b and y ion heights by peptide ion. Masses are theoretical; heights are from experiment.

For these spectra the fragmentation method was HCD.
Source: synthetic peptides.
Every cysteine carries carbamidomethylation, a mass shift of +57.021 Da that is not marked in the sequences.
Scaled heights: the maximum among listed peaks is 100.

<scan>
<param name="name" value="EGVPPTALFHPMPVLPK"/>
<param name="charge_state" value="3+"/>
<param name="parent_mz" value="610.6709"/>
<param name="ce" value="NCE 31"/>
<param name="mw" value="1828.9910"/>
<productMz>147.113 187.071 244.166 277.189 286.140 357.250 391.236 456.318 533.299 553.371 625.360 652.330 675.884 684.411 724.410 765.414 772.937 781.464 822.471 918.523 1049.542 1065.591 1178.675</productMz>
<intensity>74 68 100 1 17 11 8 1 5 41 12 11 6 12 24 5 23 35 1 3 8 2 1</intensity>
<annotation>"y1" "b2" "y2" "y5^2" "b3" "y3" "y7^2" "y4" "y9^2" "y5" "y11^2" "b7" "y12^2" "y6" "y13^2" "b8" "y14^2" "y7" "y15^2" "y8" "b10" "y9" "y10"</annotation>
</scan>

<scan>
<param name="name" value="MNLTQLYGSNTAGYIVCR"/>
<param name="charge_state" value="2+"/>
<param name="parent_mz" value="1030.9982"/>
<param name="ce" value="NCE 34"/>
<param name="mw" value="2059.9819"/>
<productMz>175.119 246.091 335.150 359.175 434.218 460.222 547.302 588.281 701.365 710.365 767.387 838.424 939.472 1008.482 1053.515 1140.547 1197.568 1360.631 1473.715 1601.774 1702.822</productMz>
<intensity>22 45 13 18 17 9 10 6 7 5 18 12 10 3 17 19 99 100 40 16 12</intensity>
<annotation>"y1" "b2" "y2" "b3" "y3" "b4" "y4" "b5" "b6" "y5" "y6" "y7" "y8" "b9" "y9" "y10" "y11" "y12" "y13" "y14" "y15"</annotation>
</scan>

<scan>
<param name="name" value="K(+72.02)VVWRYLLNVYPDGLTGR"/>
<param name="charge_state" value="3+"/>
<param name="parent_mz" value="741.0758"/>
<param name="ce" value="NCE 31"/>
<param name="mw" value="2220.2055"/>
<productMz>175.119 232.140 252.150 293.173 333.188 371.224 439.722 446.272 489.256 503.294 546.278 618.321 715.373 740.893 802.453 878.437 977.505 1091.548 1204.632 1317.716</productMz>
<intensity>21 4 1 1 7 2 2 6 2 32 2 6 100 41 1 93 34 48 26 1</intensity>
<annotation>"y1" "y2" "y5^2" "b4^2" "y3" "b5^2" "y8^2" "y4" "y9^2" "y5" "y10^2" "y6" "y7" "y13^2" "b12^2" "y8" "y9" "y10" "y11" "y12"</annotation>
</scan>

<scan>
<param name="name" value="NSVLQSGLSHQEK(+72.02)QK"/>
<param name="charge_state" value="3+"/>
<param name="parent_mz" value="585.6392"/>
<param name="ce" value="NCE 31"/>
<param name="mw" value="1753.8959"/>
<productMz>147.113 202.082 275.171 301.151 414.235 435.227 475.287 478.743 535.285 563.796 607.312 671.341 727.884 732.389 777.418 804.902 820.934 869.448 956.480 1023.522 1069.564 1126.585 1213.617 1280.623 1341.676</productMz>
<intensity>44 68 16 57 5 11 18 4 4 10 53 36 100 15 36 2 5 14 23 1 2 3 23 1 3</intensity>
<annotation>"y1" "b2" "y2" "b3" "b4" "y6^2" "y3" "y7^2" "y8^2" "y9^2" "y10^2" "y11^2" "y12^2" "y5" "y13^2" "b14^2" "y14^2" "y6" "y7" "b10" "y8" "y9" "y10" "b12" "y11"</annotation>
</scan>

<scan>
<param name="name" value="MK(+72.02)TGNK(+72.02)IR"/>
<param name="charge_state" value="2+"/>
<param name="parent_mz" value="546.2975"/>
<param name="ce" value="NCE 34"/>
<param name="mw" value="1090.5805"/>
<productMz>175.119 288.203 332.164 433.212 480.777 488.319 490.233 602.362 659.383 760.431 960.547</productMz>
<intensity>14 3 13 5 3 3 1 3 28 100 15</intensity>
<annotation>"y1" "y2" "b2" "b3" "y7^2" "y3" "b4" "y4" "y5" "y6" "y7"</annotation>
</scan>

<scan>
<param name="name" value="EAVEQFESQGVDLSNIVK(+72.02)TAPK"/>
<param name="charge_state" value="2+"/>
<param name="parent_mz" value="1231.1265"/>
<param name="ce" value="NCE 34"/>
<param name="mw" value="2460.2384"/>
<productMz>147.113 201.087 244.166 300.155 315.203 416.250 429.198 557.257 616.366 704.325 715.435 828.519 942.562 1029.594 1142.678 1257.705 1356.773 1413.795 1628.885 1757.928</productMz>
<intensity>21 69 100 42 44 57 26 15 92 23 54 11 22 39 24 45 15 69 40 14</intensity>
<annotation>"y1" "b2" "y2" "b3" "y3" "y4" "b4" "b5" "y5" "b6" "y6" "y7" "y8" "y9" "y10" "y11" "y12" "y13" "y15" "y16"</annotation>
</scan>

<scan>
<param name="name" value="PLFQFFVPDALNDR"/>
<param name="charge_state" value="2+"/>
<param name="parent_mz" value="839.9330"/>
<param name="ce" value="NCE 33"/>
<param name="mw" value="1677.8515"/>
<productMz>175.119 211.144 290.146 358.213 400.698 404.189 486.271 517.273 588.310 633.340 703.337 780.408 800.390 879.476 899.458 1046.526 1193.595 1321.654 1468.722 1581.806</productMz>
<intensity>26 59 2 25 2 3 24 3 65 12 4 8 100 2 36 60 54 21 21 3</intensity>
<annotation>"y1" "b2" "y2" "b3" "y7^2" "y3" "b4" "y4" "y5" "b5" "y6" "b6" "y7" "b7" "y8" "y9" "y10" "y11" "y12" "y13"</annotation>
</scan>

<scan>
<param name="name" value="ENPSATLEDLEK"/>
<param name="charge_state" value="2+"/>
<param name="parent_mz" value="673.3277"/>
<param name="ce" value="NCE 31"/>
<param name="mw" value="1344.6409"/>
<productMz>147.113 244.093 276.155 341.146 389.239 499.215 503.259 504.266 551.785 600.262 608.806 633.309 746.393 847.441 918.478 1005.510 1070.500 1102.563 1199.543 1216.606</productMz>
<intensity>53 80 27 3 22 2 4 26 79 4 6 62 52 87 69 96 2 100 6 1</intensity>
<annotation>"y1" "b2" "y2" "b3" "y3" "b5" "y9^2" "y4" "y10^2" "b6" "y11^2" "y5" "y6" "y7" "y8" "y9" "b10" "y10" "b11" "y11"</annotation>
</scan>

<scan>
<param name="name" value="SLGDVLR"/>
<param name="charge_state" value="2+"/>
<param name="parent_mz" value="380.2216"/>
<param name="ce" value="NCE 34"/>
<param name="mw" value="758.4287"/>
<productMz>175.119 201.123 288.203 373.172</productMz>
<intensity>100 63 33 2</intensity>
<annotation>"y1" "b2" "y2" "b4"</annotation>
</scan>

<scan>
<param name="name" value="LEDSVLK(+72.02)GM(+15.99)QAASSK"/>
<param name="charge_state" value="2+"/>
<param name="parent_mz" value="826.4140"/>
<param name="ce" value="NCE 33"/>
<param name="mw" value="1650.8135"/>
<productMz>147.113 234.145 243.134 321.177 358.161 392.214 445.193 463.251 498.245 544.261 591.310 738.345 795.367 995.483 1108.567 1207.635 1409.694</productMz>
<intensity>23 18 52 40 31 24 22 21 12 14 12 8 100 55 58 9 8</intensity>
<annotation>"y1" "y2" "b2" "y3" "b3" "y4" "b4" "y5" "y9^2" "b5" "y6" "y7" "y8" "y9" "y10" "y11" "y13"</annotation>
</scan>

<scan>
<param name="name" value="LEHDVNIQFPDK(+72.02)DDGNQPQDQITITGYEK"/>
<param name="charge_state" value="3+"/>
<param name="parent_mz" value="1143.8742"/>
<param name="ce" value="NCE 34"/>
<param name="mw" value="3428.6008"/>
<productMz>147.113 276.155 380.193 495.220 496.240 594.288 597.288 696.854 708.331 710.372 811.420 821.415 924.504 949.474 1052.562 1096.542 1167.589 1392.701</productMz>
<intensity>15 18 15 34 44 39 100 18 65 26 88 59 23 72 18 80 27 94</intensity>
<annotation>"y1" "y2" "b3" "b4" "y4" "b5" "y5" "y12^2" "b6" "y6" "y7" "b7" "y8" "b8" "y9" "b9" "y10" "y12"</annotation>
</scan>